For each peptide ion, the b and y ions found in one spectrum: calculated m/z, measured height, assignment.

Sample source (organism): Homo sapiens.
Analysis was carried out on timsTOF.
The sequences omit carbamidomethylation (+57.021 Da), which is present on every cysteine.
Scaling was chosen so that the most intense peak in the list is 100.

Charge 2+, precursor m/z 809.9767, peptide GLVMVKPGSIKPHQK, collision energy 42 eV
270.181 56 <b3>
275.171 49 <y2>
401.222 100 <b4>
412.230 40 <y3>
500.290 40 <b5>
509.283 80 <y4>
628.385 9 <b6>
637.378 25 <y5>
725.438 25 <b7>
894.516 30 <y8>
991.568 53 <y9>
1110.670 25 <b11>
1119.663 41 <y10>

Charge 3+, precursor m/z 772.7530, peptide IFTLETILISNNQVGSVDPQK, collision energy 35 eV
261.160 29 <b2>
362.207 7 <b3>
372.224 41 <y3>
475.292 34 <b4>
487.251 28 <y4>
586.320 19 <y5>
604.334 23 <b5>
636.813 78 <y12²⁺>
673.352 7 <y6>
705.382 41 <b6>
730.373 100 <y7>
749.897 54 <y14²⁺>
806.439 68 <y15²⁺>
818.466 36 <b7>
829.441 50 <y8>
931.550 32 <b8>
957.500 73 <y9>
1044.634 30 <b9>
1071.543 22 <y10>
1185.586 40 <y11>
1272.618 22 <y12>

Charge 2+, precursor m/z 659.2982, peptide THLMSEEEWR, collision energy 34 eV
239.114 58 <b2>
352.198 100 <b3>
361.198 36 <y2>
483.238 28 <b4>
490.241 25 <y3>
570.270 21 <b5>
619.283 25 <y4>
699.313 13 <b6>
748.326 42 <y5>
835.358 27 <y6>
957.398 26 <b8>
966.399 53 <y7>
1079.483 34 <y8>